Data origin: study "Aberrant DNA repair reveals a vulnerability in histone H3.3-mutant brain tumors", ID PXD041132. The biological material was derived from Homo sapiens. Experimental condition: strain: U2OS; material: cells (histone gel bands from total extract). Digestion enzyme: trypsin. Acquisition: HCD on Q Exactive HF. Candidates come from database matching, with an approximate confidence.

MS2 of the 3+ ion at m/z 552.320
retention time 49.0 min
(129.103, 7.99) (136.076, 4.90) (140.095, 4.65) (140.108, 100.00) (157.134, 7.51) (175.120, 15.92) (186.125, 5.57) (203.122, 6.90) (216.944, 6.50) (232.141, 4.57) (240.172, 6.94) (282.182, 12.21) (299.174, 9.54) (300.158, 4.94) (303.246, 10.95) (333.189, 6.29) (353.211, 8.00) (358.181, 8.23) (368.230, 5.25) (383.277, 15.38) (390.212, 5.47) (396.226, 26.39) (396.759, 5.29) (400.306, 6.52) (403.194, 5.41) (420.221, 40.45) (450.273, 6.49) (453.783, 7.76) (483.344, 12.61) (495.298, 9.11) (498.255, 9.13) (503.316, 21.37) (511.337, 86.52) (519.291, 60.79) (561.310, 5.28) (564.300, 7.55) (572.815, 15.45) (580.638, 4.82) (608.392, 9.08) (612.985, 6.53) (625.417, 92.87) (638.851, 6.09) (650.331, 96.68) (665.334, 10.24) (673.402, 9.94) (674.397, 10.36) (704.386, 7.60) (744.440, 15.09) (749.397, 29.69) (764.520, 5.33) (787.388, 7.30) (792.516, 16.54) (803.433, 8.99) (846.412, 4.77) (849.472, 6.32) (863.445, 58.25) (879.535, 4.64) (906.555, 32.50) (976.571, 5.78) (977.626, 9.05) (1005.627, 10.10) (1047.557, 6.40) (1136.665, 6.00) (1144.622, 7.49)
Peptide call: RLLQPK(+56.03)NVMVSTGR, 90%
Modified residues: propionylation on K6
Molecular formula: C71H127N23O20S
Monoisotopic mass: 1653.9348 Da
Backbone bonds with an ion: 11 of 13
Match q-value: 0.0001
Neutral mass: 1653.938 Da
Order not fixed by the main ion series: R1-L3
Annotation:
(129.103, 7.99)[none] (136.076, 4.90)[none] (140.095, 4.65)[none] (140.108, 100.00)[none] (157.134, 7.51)[none] (175.120, 15.92)[y(1)] (186.125, 5.57)[none] (203.122, 6.90)[none] (216.944, 6.50)[none] (232.141, 4.57)[y(2)] (240.172, 6.94)[none] (282.182, 12.21)[PK(+56.03) internal] (299.174, 9.54)[K(+56.03)N internal] (300.158, 4.94)[none] (303.246, 10.95)[none] (333.189, 6.29)[y(3)] (353.211, 8.00)[none] (358.181, 8.23)[none] (368.230, 5.25)[none] (383.277, 15.38)[b(3)] (390.212, 5.47)[none] (396.226, 26.39)[PK(+56.03)N internal] (396.759, 5.29)[b(6)^2+] (400.306, 6.52)[none] (403.194, 5.41)[y(4)-17] (420.221, 40.45)[y(4)] (450.273, 6.49)[none] (453.783, 7.76)[b(7)^2+] (483.344, 12.61)[a(4)] (495.298, 9.11)[PK(+56.03)NV internal] (498.255, 9.13)[none] (503.316, 21.37)[b(8)^2+] (511.337, 86.52)[b(4)] (519.291, 60.79)[y(5)] (561.310, 5.28)[none] (564.300, 7.55)[y(10)-17^2+] (572.815, 15.45)[y(10)^2+] (580.638, 4.82)[none] (608.392, 9.08)[b(5)] (612.985, 6.53)[none] (625.417, 92.87)[none] (638.851, 6.09)[none] (650.331, 96.68)[y(6)] (665.334, 10.24)[none] (673.402, 9.94)[none] (674.397, 10.36)[none] (704.386, 7.60)[none] (744.440, 15.09)[none] (749.397, 29.69)[y(7)] (764.520, 5.33)[a(6)] (787.388, 7.30)[none] (792.516, 16.54)[b(6)] (803.433, 8.99)[none] (846.412, 4.77)[y(8)-17] (849.472, 6.32)[none] (863.445, 58.25)[y(8)] (879.535, 4.64)[none] (906.555, 32.50)[b(7)] (976.571, 5.78)[none] (977.626, 9.05)[a(8)] (1005.627, 10.10)[b(8)] (1047.557, 6.40)[y(9)] (1136.665, 6.00)[b(9)] (1144.622, 7.49)[y(10)]